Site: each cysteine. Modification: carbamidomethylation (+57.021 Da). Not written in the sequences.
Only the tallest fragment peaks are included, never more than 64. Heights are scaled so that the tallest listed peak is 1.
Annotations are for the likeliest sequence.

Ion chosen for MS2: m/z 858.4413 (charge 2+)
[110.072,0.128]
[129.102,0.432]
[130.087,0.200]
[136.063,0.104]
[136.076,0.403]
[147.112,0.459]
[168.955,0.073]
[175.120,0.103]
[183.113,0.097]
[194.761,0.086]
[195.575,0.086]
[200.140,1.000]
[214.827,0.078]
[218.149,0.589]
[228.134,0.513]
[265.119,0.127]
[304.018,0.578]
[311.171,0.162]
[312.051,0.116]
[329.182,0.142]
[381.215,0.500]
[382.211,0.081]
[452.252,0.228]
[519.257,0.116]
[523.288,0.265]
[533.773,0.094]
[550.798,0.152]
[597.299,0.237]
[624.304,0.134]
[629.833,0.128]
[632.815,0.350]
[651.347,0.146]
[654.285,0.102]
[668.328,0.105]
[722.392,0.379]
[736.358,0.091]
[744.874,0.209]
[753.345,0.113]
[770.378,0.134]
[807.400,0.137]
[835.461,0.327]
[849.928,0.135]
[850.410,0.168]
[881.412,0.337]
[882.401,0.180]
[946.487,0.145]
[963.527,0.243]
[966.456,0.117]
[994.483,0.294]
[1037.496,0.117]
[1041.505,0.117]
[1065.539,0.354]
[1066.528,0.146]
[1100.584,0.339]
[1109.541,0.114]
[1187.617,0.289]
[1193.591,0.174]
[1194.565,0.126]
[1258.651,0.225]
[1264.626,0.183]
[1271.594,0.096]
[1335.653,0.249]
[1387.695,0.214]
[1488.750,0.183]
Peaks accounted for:
- imm. H, 110.072
- y1-H2O, 129.102
- y1-NH3, 130.087
- imm. Y, 136.076
- y1, 147.112
- a2, 200.140
- y2, 218.149
- b2, 228.134
- b3-H2O, 311.171
- b3, 329.182
- y3, 381.215
- y4, 452.252
- y5, 523.288
- y10++, 550.798
- b11++, 597.299
- b12-NH3++, 624.304
- y12++, 629.833
- b12++, 632.815
- y6, 651.347
- b13++, 668.328
- y7, 722.392
- y14-NH3++, 736.358
- y14++, 744.874
- b7, 753.345
- y8, 835.461
- prec-NH3++, 849.928
- b8, 881.412
- y9-NH3, 946.487
- y9, 963.527
- b9, 994.483
- b10, 1065.539
- y10, 1100.584
- y11, 1187.617
- b11, 1193.591
- y12, 1258.651
- b12, 1264.626
- b13, 1335.653
- y13, 1387.695
- y14, 1488.750
Proposed sequence: NLTEASHQLAQAAYAK
Confidence: 99%
Monoisotopic mass: 1714.8638 Da
Mass error: +2.4 ppm
Share of listed intensity explained: 77%
Bond coverage: 14 of 15
Protein: Chaperone protein DnaK (dnaK, A0AAI8MM49)
Protein's organism: Helicobacter cinaedi
Neutral mass: 1714.868 Da

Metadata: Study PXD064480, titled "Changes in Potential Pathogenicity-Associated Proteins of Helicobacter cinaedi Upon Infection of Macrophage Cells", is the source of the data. The sample derives from Helicobacter cinaedi CCUG 18818 = ATCC BAA-847. Proteome of Helicobacter cinaedi strain BAA-847 was profiled under standard culture conditions and after 24 h infection of M1-type macrophages derived from donor blood, to find proteins linked to pathogenicity and foam cell formation. Recorded for this sample: strain: ATCC BAA-847. The protein sample was treated with trypsin for digestion. The peptides were measured on Q Exactive HF.